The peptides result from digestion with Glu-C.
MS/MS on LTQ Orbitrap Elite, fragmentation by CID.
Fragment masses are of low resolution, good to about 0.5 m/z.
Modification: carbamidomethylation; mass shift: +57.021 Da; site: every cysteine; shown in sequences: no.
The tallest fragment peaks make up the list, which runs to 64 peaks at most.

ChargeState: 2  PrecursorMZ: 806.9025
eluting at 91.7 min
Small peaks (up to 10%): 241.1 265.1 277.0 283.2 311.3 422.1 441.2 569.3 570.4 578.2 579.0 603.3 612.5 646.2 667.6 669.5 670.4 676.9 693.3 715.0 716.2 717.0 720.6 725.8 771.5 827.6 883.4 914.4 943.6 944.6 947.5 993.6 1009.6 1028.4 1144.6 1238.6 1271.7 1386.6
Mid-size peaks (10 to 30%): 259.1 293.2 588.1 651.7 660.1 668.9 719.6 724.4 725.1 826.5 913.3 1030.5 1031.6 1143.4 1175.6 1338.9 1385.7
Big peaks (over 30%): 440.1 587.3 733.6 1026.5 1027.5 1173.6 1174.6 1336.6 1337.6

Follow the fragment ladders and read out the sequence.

The neutral mass is 1611.790 Da for the 2+ precursor at m/z 806.9025.

Stepping through the y ions from the C-terminus, beginning from water plus a proton (19.018):
y2 277.0: +258.0 = tentatively E + E
y3 440.1: +163.1 = Y
y4 587.3: +147.2 = F
y ion 943.6: +356.3 = a gap that this step does not resolve
y ion 1030.5: +86.9 = S
y ion 1143.4: +112.9 = L/I
y ion 1271.7: +128.3 = K/Q
y ion 1385.7: +114.0 = N
From the end of the y ladder to the whole peptide (MH+): 227.1 = perhaps A + R, or K/Q + V, or L/I + N (order unknown)

Starting from a proton (1.007), the b series reads from the N-terminus:
b ion 826.5: +825.5 = a gap that this step does not resolve
b ion 913.3: +86.8 = S
b ion 1026.5: +113.2 = L/I
b ion 1173.6: +147.1 = F
b ion 1336.6: +163.0 = Y
Last b -> MH+ - H2O (whole peptide): 258.2 = tentatively E + E

Between the cleavages of b 826.5 and y 943.6, by the precursor mass: 156.3 = R

Partial sequence: [227.1]N(K/Q)LSRSLFY[258.0]. I and L are not distinguished.

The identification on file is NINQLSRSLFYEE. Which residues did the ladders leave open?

- NI: calculated 227.127, observed 227.1
- EE: calculated 258.085, observed 258.0
Peptide mass: 1611.789 Da (calculated).

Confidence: very strong
Ion assignments: [(277.0, "y2 +EE"), (440.1, "y3 +Y"), (587.3, "y4 +F"), (943.6, "y7 +RSL"), (1030.5, "y8 +S"), (1143.4, "y9 +L"), (1271.7, "y10 +Q"), (1385.7, "y11 +N"), (693.3, "y11(2+)"), (826.5, "b7"), (913.3, "b8 +S"), (1026.5, "b9 +L"), (1173.6, "b10 +F"), (1336.6, "b11 +Y"), (668.9, "b11(2+)"), (733.6, "b12(2+) +E"), (259.1, "y2-H2O"), (422.1, "y3-H2O"), (569.3, "y4-H2O"), (1009.6, "b9-NH3"), (441.2, "y3+i"), (588.1, "y4+i"), (827.6, "b7+i"), (914.4, "b8+i"), (1027.5, "b9+i"), (1031.6, "y8+i"), (1144.6, "y9+i"), (1174.6, "b10+i"), (1337.6, "b11+i"), (1386.6, "y11+i")]